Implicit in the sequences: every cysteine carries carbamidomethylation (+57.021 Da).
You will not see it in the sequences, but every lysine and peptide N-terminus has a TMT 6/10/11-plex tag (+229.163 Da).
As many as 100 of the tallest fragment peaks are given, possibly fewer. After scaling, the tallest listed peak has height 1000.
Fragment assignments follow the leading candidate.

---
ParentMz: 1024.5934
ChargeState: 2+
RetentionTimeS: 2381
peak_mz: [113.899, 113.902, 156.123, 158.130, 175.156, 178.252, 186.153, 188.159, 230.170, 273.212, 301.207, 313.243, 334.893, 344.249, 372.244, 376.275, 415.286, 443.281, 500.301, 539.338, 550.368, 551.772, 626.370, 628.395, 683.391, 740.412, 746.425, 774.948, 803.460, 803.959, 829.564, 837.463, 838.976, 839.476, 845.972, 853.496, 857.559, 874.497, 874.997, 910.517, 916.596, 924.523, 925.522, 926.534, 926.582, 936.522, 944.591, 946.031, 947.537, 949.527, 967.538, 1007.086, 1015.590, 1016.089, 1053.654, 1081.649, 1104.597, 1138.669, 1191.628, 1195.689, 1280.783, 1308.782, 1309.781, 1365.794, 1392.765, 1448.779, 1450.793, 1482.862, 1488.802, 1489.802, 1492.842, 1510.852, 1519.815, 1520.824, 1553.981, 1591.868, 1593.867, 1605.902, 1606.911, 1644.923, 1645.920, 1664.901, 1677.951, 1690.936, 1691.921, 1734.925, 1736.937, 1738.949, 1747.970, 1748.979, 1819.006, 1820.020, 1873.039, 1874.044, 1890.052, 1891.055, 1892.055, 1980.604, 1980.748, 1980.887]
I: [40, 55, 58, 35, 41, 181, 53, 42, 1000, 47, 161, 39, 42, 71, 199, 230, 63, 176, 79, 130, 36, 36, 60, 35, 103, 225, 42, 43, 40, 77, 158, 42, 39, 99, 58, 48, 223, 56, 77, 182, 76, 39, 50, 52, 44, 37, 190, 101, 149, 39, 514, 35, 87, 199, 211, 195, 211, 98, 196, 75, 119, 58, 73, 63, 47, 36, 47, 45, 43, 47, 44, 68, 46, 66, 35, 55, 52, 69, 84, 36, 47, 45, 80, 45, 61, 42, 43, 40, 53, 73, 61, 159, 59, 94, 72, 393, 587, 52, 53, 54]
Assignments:
* 230.17 = cleaved tag
* 273.21 = a(1)
* 301.21 = b(1)
* 344.25 = a(2)
* 372.24 = b(2)
* 376.28 = y(1)
* 415.29 = a(3)
* 443.28 = b(3)
* 500.30 = b(4)
* 539.34 = y(2)
* 626.37 = y(3)
* 683.39 = y(4)
* 740.41 = y(5)
* 746.43 = b(13)-H2O^2
* 774.95 = y(11)^2
* 803.46 = y(12)^2
* 803.96 = y(12)^2 M+1
* 829.56 = a(5)
* 838.98 = y(13)^2
* 853.50 = y(6)
* 857.56 = b(5)
* 874.50 = y(14)^2
* 875.00 = y(14)^2 M+1
* 910.52 = y(7)
* 916.60 = a(6)
* 926.58 = b(6)-H2O
* 944.59 = b(6)
* 949.53 = y(8)-H2O
* 967.54 = y(8)
* 1015.59 = precursor-H2O^2
* 1016.09 = precursor-NH3^2
* 1053.65 = a(7)
* 1081.65 = b(7)
* 1104.60 = y(9)
* 1138.67 = b(8)
* 1191.63 = y(10)
* 1195.69 = b(9)
* 1280.78 = a(10)
* 1308.78 = b(10)
* 1309.78 = b(10) M+1
* 1365.79 = b(11)
* 1605.90 = y(12)
* 1606.91 = y(12) M+1
* 1747.97 = y(14)
* 1748.98 = y(14) M+1
Best hit: AAAGKSHGGLGGSYK, very high
Modified residues: only the fixed ones
Theoretical neutral mass: 2047.1783 Da
Observed mass: 2047.172 Da
Termini: one end was not made by the enzyme
Order not shown by the fragments: none

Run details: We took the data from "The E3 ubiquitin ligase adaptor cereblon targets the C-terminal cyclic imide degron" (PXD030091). Species listed for the study: Homo sapiens and Bos taurus. For digestion, trypsin was used. Spectra from Orbitrap Fusion Lumos, fragmentation method HCD.